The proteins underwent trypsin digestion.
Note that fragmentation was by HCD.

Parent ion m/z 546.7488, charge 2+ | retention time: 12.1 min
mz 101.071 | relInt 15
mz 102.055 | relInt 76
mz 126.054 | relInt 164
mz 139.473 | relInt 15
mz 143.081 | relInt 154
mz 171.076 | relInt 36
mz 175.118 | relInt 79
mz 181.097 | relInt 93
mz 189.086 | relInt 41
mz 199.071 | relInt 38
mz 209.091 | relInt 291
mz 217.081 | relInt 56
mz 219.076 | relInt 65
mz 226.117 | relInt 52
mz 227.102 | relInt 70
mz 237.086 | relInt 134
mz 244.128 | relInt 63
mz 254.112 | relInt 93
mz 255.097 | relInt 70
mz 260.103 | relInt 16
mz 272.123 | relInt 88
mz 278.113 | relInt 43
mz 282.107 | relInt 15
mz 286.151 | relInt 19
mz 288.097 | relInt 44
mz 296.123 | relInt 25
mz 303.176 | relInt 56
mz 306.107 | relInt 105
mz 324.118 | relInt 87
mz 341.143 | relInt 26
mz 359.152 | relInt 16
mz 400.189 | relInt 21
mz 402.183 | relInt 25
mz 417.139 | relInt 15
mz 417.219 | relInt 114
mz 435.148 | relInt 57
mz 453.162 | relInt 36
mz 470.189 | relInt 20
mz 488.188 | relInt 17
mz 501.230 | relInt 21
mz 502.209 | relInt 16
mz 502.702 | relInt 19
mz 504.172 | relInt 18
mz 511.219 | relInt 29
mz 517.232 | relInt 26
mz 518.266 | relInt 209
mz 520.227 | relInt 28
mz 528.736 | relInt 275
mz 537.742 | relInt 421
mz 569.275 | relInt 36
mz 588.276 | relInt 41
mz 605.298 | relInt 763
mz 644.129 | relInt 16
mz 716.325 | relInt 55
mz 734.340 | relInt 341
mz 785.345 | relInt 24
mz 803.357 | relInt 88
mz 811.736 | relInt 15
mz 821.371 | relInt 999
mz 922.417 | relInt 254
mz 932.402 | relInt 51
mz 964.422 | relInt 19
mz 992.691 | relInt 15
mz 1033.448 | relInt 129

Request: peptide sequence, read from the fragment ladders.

The precursor, m/z 546.7488 with charge state 2+, has neutral mass 1091.483 Da.

From the C-terminus, the y series, with water plus one proton (19.018) as its origin:
y1 175.118: +156.100 = R
y2 303.176: +128.058 = Q
y3 417.219: +114.043 = N
y4 518.266: +101.047 = T
y5 605.298: +87.032 = S
y6 734.340: +129.042 = E
y7 821.371: +87.031 = S
y8 922.417: +101.046 = T
From the end of the y ladder to the whole peptide (MH+): 170.07 = Q with the terminal +42.01

Starting from a proton (1.007), the b series reads from the N-terminus:
b1 171.076: +170.069 = Q with the terminal +42.01
b2 272.123: +101.047 = T
b3 359.152: +87.029 = S

The peptide (ac)-QTSESTNQR is the match, with a theoretical mass of 1091.484 Da.

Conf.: 0.99
Ions assigned:
y1: 175.118
y2: 303.176
y3: 417.219
y4: 518.266
y5: 605.298
y6: 734.340
y7: 821.371
y8: 922.417
b1: 171.076
b2: 272.123
b3: 359.152
y2-17: 286.151
y3-17: 400.189
y5-17: 588.276
y6-18: 716.325
y7-18: 803.357
y7-18^2: 402.183
b2-18: 254.112
b2-17: 255.097
b3-18: 341.143
b4-18: 470.189
a1: 143.081
a2: 244.128
precursor-18^2: 537.742
int. TS: 189.086
int. SE-18: 199.071
int. SE: 217.081
imm(Q): 101.071
imm(E): 102.055